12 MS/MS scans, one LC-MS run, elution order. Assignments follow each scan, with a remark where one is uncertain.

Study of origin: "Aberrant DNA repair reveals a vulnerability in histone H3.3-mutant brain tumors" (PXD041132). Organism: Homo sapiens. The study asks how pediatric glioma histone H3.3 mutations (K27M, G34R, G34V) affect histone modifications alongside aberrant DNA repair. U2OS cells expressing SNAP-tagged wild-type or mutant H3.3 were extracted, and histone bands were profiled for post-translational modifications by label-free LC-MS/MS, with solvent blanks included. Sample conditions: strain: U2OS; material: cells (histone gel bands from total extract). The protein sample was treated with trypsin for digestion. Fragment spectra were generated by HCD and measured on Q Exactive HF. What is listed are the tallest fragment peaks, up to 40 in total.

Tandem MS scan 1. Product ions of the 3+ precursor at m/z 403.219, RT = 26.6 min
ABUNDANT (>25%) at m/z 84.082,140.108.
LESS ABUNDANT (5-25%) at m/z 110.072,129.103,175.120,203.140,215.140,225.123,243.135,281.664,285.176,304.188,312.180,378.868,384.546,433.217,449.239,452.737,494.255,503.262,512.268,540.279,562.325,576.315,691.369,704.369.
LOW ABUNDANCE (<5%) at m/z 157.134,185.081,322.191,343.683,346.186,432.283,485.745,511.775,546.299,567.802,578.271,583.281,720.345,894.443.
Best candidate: unknown
Neutral mass: 1206.635 Da

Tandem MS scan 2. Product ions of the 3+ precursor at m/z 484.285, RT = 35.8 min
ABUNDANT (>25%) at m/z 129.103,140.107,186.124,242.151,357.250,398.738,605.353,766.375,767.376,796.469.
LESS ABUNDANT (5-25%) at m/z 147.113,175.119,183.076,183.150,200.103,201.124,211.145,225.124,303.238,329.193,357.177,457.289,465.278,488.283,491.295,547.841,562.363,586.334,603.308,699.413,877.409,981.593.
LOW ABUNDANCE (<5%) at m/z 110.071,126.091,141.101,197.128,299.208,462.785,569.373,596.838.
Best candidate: GK(+56.03)DIGKPIEKGPR - 90%
Neutral mass: 1449.833 Da
Peaks accounted for: y1+ +R (175.119) | y3+ +GP (329.193) | y4+ +K (457.289) | y5+ +E (586.334) | y6+ +I (699.413) | y7+ +P (796.469) | y7++ (398.738) | y8++ +K (462.785) | y9+ +G (981.593) | y9++ (491.295) | y10++ +I (547.841) | y11++ +D (605.353) | y12+++ +K(+56.03) (465.278) | b2+ +GK(+56.03) (242.151) | b3+ +D (357.177) | y11-NH3++ (596.838) | b2-NH3+ (225.124) | PI-CO internal (183.150) | GK internal (186.124) | PI internal (211.145) | IGK internal (299.208)

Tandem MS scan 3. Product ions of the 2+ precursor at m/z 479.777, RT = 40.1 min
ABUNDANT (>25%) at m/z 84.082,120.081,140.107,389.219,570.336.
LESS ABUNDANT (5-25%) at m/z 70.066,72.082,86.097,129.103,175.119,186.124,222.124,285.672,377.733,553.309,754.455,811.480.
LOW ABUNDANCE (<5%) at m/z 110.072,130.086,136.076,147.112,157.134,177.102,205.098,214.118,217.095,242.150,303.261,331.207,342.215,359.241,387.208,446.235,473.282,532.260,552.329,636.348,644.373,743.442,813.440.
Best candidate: FGK(+56.03)PNK(+56.03)R - 90%
Neutral mass: 957.539 Da
Peaks accounted for: y1+ +R (175.119) | y2+ +K(+56.03) (359.241) | y3+ +N (473.282) | y4+ +P (570.336) | y4++ (285.672) | y5+ +K(+56.03) (754.455) | y5++ (377.733) | y6+ +G (811.480) | b2+ +FG (205.098) | b3+ +K(+56.03) (389.219) | y2-NH3+ (342.215) | y4-H2O+ (552.329) | y4-NH3+ (553.309) | a2+ (177.102) | GK(+56.03) internal (242.150) | imm P (70.066) | imm F (120.081)

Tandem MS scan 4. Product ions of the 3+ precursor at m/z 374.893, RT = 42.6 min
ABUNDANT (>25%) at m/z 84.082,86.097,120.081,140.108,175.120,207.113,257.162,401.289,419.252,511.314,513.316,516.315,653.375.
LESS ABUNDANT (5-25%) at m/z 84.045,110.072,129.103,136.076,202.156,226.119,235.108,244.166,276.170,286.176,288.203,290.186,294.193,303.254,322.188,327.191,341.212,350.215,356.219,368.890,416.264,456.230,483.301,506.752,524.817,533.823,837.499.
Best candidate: TK(+56.03)K(+56.03)HDLLR - 90%
Neutral mass: 1121.657 Da
Peaks accounted for: y1+ +R (175.120) | y2+ +L (288.203) | y3+ +L (401.289) | y4+ +D (516.315) | y5+ +H (653.375) | y5++ (327.191) | y6+ +K(+56.03) (837.499) | y6++ (419.252) | y7++ +K(+56.03) (511.314) | y7+++ (341.212) | b2+ +TK(+56.03) (286.176) | p-H2O+++ (368.890) | imm L/I (86.097) | imm H (110.072)

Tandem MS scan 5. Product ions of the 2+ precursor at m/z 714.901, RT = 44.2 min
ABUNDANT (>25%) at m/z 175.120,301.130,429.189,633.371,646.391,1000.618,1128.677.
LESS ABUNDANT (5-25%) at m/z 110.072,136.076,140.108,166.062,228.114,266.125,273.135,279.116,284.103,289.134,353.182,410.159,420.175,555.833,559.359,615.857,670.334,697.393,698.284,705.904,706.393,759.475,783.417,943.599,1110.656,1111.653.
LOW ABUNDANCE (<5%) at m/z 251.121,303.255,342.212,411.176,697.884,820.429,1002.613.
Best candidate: YHQGK(+56.03)ISSLK(+56.03)R - 90%
Neutral mass: 1427.787 Da
Peaks accounted for: y1+ +R (175.120) | y4+ +SLK(+56.03) (559.359) | y5+ +S (646.391) | y6+ +I (759.475) | y7+ +K(+56.03) (943.599) | y8+ +G (1000.618) | y9+ +Q (1128.677) | y10++ +H (633.371) | b2+ +YH (301.130) | b3+ +Q (429.189) | b5+ +GK(+56.03) (670.334) | b6+ +I (783.417) | y2-NH3+ (342.212) | y9-NH3+ (1111.653) | y9-H2O++ (555.833) | b3-H2O+ (411.176) | a2+ (273.135) | p-H2O++ (705.904) | p-NH3++ (706.393) | HQ internal (266.125) | imm H (110.072) | imm Y (136.076)

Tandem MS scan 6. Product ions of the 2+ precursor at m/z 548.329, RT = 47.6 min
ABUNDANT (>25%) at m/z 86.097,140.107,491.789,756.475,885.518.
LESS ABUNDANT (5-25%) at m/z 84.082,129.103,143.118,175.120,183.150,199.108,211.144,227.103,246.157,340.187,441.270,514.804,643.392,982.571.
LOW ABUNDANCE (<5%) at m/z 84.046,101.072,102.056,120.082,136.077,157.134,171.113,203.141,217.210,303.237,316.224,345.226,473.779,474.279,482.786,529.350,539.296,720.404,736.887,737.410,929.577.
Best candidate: IPELNK(+56.03)VAR - 90%
Neutral mass: 1094.643 Da
Peaks accounted for: y1+ +R (175.120) | y2+ +A (246.157) | y3+ +V (345.226) | y4+ +K(+56.03) (529.350) | y5+ +N (643.392) | y6+ +L (756.475) | y7+ +E (885.518) | y8+ +P (982.571) | y8++ (491.789) | b2+ +IP (211.144) | b3+ +E (340.187) | y8-H2O++ (482.786) | a2+ (183.150) | VA-CO internal (143.118) | VA internal (171.113) | PE-CO internal (199.108) | PE internal (227.103) | imm E-H2O (84.046) | imm L/I (86.097) | imm E (102.056)

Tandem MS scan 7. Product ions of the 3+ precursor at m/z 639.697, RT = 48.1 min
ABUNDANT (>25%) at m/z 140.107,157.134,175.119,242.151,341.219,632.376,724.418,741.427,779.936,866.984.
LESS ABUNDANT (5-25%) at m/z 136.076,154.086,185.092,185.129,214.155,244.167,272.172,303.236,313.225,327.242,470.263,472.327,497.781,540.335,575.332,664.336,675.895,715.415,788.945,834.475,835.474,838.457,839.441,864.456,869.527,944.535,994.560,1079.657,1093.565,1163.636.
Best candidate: K(+56.03)GVEPSPSPIKPGDIK(+56.03)R - 80%; alternatively (+56.03)-KGVEPSPSPIKPGDIK(+56.03)R - 10%
Neutral mass: 1916.069 Da
Peaks accounted for (first sequence): y1+ +R (175.119) | y3+ +IK(+56.03) (472.327) | y6+ +PGD (741.427) | y7+ +K (869.527) | y9+ +PI (1079.657) | y9++ (540.335) | y11++ +PS (632.376) | y12++ +S (675.895) | y13++ +P (724.418) | y14++ +E (788.945) | y16++ +GV (866.984) | b2+ +K(+56.03)G (242.151) | b3+ +V (341.219) | b4+ +E (470.263) | b15++ (779.936) | y10-NH3++ (575.332) | y13-H2O++ (715.415) | a1+ (157.134) | a2+ (214.155) | a3+ (313.225) | PS internal (185.092)

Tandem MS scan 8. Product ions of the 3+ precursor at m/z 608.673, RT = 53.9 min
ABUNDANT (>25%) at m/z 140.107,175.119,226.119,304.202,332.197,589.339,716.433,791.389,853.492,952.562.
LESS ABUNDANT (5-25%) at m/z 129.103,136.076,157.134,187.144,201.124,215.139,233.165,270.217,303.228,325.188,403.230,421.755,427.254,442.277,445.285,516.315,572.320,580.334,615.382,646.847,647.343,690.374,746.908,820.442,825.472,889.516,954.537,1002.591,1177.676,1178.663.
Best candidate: K(+56.03)FLSDPQVHTVLVER - 75%; alternatively (+56.03)-KFLSDPQVHTVLVER - 10%
Neutral mass: 1822.997 Da
Peaks accounted for (first sequence): y1+ +R (175.119) | y3+ +VE (403.230) | y4+ +L (516.315) | y5+ +V (615.382) | y6+ +T (716.433) | y7+ +H (853.492) | y7++ (427.254) | y8+ +V (952.562) | y10+ +PQ (1177.676) | y10++ (589.339) | y11++ +D (646.847) | y12++ +S (690.374) | y13++ +L (746.908) | y14++ +F (820.442) | b2+ +K(+56.03)F (332.197) | b3+ +L (445.285) | b5+ +SD (647.343) | y10-H2O++ (580.334) | a1+ (157.134) | a2+ (304.202) | LS internal (201.124) | PQ internal (226.119) | PQV internal (325.188)

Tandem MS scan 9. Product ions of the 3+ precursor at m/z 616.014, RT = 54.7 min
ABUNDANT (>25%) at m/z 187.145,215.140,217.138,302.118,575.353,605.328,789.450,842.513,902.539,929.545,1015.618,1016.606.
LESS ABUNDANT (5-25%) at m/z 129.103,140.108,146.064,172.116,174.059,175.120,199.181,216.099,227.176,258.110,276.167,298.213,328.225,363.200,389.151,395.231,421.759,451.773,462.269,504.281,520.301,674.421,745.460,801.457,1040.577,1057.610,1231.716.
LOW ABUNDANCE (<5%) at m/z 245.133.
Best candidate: MLGEALSKNPGYIK(+56.03)LR - 35%
Neutral mass: 1845.020 Da
Peaks accounted for: y1+ +R (175.120) | y7+ (902.539) | y7++ (451.773) | y8+ +N (1016.606) | y10+ +SK (1231.716) | y14++ (801.457) | b2+ +ML (245.133) | a2+ (217.138)

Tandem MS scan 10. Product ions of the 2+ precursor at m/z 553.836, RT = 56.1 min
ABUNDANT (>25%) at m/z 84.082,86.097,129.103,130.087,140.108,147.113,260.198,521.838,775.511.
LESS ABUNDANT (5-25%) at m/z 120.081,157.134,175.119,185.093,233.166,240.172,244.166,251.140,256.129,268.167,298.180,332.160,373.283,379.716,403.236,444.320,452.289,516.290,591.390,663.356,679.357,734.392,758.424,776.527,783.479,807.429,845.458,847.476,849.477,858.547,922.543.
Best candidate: K(+56.03)M(+15.99)K(+56.03)FALLK - 65%; alternatively (+56.03)-KM(+15.99)K(+56.03)FALLK - 25%
Neutral mass: 1105.657 Da
Peaks accounted for (first sequence): y1+ +K (147.113) | y2+ +L (260.198) | y3+ +L (373.283) | y4+ +A (444.320) | y5+ +F (591.390) | y6+ +K(+56.03) (775.511) | y7+ +M(+15.99) (922.543) | b3+ +K(+56.03)M(+15.99)K(+56.03) (516.290) | b4+ +F (663.356) | b5+ +A (734.392) | b6+ +L (847.476) | y1-H2O+ (129.103) | y1-NH3+ (130.087) | y7-CH4SO+ (858.547) | b2-CH4SO+ (268.167) | b3-CH4SO+ (452.289) | b6-CH4SO+ (783.479) | a1+ (157.134) | p-CH4SO++ (521.838) | K(+56.03)FA internal (403.236) | imm K-NH3 (84.082) | imm L/I (86.097) | imm F (120.081)

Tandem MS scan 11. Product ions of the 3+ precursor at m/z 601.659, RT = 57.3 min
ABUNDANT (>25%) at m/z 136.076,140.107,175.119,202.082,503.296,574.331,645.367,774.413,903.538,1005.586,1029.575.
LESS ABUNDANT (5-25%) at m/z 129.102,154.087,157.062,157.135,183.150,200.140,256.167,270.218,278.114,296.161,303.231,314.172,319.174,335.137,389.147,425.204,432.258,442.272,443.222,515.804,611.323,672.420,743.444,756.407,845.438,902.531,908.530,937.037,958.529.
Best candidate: SNFGYNIPLK(+56.03)HLADR as its M+2 isotope - 40%
Neutral mass: 1801.955 Da (M+2 peak)
Peaks accounted for: y1+ +R (175.119) | y5+ (611.323) | y7+ +LK(+56.03) (908.530) | y8+ +P (1005.586) | y8++ (503.296) | b2+ +SN (202.082) | b13++ (756.407) | b4-NH3+ (389.147) | GYN internal (335.137) | imm Y (136.076)

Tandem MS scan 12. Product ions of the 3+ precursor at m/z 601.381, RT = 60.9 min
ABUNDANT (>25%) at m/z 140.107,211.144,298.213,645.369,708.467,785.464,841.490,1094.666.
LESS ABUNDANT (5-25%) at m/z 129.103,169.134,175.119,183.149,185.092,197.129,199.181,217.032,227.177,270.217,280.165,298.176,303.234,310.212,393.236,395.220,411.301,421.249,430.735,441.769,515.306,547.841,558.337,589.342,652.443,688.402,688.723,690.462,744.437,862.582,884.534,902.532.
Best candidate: LK(+56.03)LPSIPLVPVSAQKR - 85%
Neutral mass: 1801.121 Da
Peaks accounted for: y1+ +R (175.119) | y5+ (589.342) | y7+ +PV (785.464) | y7++ (393.236) | y8+ +V (884.534) | y10+ +PL (1094.666) | y10++ (547.841) | b2+ +LK(+56.03) (298.213) | b3+ +L (411.301) | b6+ +PSI (708.467) | b6-H2O+ (690.462) | a2+ (270.217) | VP-CO internal (169.134) | LP-CO internal (183.149) | PS internal (185.092) | VP internal (197.129) | LP internal (211.144) | LPS-H2O internal (280.165) | LPS internal (298.176) | PLV internal (310.212)